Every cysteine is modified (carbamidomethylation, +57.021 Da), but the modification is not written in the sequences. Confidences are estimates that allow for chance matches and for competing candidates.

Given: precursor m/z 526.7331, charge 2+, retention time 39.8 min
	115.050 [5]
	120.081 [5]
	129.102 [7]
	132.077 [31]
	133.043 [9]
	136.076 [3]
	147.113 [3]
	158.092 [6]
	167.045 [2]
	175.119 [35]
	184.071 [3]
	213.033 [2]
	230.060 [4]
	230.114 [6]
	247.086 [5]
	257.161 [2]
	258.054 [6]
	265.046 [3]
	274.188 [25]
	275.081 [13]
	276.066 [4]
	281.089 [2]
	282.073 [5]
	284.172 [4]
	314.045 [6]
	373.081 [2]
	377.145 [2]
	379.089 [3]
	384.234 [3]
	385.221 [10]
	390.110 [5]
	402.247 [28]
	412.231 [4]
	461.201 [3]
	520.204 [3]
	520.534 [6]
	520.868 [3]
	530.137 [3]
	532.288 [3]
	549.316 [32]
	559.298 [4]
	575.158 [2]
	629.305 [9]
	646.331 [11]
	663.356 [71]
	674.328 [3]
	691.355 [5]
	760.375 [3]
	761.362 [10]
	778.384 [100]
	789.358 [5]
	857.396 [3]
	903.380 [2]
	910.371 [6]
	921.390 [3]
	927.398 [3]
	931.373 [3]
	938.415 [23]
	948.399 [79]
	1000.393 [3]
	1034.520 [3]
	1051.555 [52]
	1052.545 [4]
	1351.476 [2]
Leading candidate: NCDNFQVR
Estimated confidence: secure, 99%
Modified residues: only the fixed ones | Calculated mass: 1051.4505 Da | Share of listed intensity explained: 58% | From protein: Aconitase/3-isopropylmalate dehydratase large subunit alpha/beta/alpha domain-containing protein (g.43138, A0A1B6F9A5) | Protein positions: 50-57 | Measured neutral mass: 1051.452 Da | Order not shown by the fragments: none
Peak annotations: 175.119 [y1]; 274.188 [y2]; 402.247 [y3]; 549.316 [y4]; 663.356 [y5]; 778.384 [y6]; 938.415 [y7]; 275.081 [b2]; 390.110 [b3]; 158.092 [y1-NH3]; 257.161 [y2-NH3]; 384.234 [y3-H2O]; 385.221 [y3-NH3]; 532.288 [y4-NH3]; 646.331 [y5-NH3]; 760.375 [y6-H2O]; 761.362 [y6-NH3]; 921.390 [y7-NH3]; 461.201 [y7-NH3++]; 258.054 [b2-NH3]; 373.081 [b3-NH3]; 247.086 [a2]; 276.066 [int CD]; 377.145 [int DNF]; 120.081 [imm(F)]; 133.043 [imm(C(cam))]

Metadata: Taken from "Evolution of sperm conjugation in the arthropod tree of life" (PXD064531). Spermatostyles microdissected from seminal vesicles, sperm removed, solubilised in Laemmli buffer, separated by SDS-PAGE into 4 slices, in-gel trypsin digestion; nanoLC C18 90 min gradient on Orbitrap Fusion Lumos, data-dependent top-20 CID MS/MS. Experimental condition: organism: Cuerna striata; material: spermatostyles (pooled from several males); extract: SDS-PAGE gel slice, in-gel tryptic digest; fraction: gel slice 2. Proteins were cut into peptides with trypsin. Acquisition instrument: Orbitrap Fusion Lumos.